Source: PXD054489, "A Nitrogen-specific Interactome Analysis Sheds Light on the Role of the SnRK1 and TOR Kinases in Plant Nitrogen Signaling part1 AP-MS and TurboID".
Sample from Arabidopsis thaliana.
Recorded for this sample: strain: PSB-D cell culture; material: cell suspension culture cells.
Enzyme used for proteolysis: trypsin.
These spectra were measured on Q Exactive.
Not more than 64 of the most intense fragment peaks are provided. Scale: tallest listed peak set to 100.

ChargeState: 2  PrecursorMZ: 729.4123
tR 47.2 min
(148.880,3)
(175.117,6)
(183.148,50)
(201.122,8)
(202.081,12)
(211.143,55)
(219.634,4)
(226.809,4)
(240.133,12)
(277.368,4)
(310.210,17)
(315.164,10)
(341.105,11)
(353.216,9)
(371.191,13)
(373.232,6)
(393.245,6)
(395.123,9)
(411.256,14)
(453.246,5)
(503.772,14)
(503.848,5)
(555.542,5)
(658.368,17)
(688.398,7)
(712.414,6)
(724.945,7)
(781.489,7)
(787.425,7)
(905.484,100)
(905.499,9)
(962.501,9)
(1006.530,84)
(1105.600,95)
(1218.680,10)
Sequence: AAPIVTPLMEFIR
Confidence: very strong, 99%
Other contenders: nothing close
Modifications: none
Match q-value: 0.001
Order taken from the database: P7-I12
Annotation: 175.117 y1, 183.148 internal-PI-CO, 201.122 internal-VT, 211.143 internal-PI, 240.133 b3, 310.210 internal-PIV, 353.216 b4, 411.256 internal-PIVT, 453.246 y7²⁺, 503.772 y8²⁺, 658.368 y11²⁺, 905.484 y7, 1006.530 y8, 1105.600 y9, 1218.680 y10